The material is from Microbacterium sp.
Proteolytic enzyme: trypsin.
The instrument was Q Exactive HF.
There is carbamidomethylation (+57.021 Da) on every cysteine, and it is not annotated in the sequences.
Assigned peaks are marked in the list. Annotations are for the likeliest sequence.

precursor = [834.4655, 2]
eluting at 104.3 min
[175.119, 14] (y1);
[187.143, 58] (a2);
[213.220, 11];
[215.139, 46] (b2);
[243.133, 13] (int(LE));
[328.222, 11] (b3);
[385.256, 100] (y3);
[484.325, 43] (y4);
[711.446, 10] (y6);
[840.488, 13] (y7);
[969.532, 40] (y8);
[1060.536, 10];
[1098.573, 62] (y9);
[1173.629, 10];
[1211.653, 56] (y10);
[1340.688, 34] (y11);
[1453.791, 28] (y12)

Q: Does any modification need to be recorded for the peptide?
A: Modifications to report: none.

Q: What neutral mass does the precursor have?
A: The calculation (m/z − 1.00728) × 2 returns 1666.916 Da.

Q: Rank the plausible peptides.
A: TILELEEENIVPLR
Confidence in the match: 99%

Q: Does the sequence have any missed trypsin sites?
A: The peptide contains none.

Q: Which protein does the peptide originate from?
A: Dihydrofolate reductase (RSA3_01640, A0A147FBZ3, Microbacterium testaceum), residues 14 to 27 (other genes whose proteins hold it: 3).

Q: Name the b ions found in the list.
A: b2 and b3.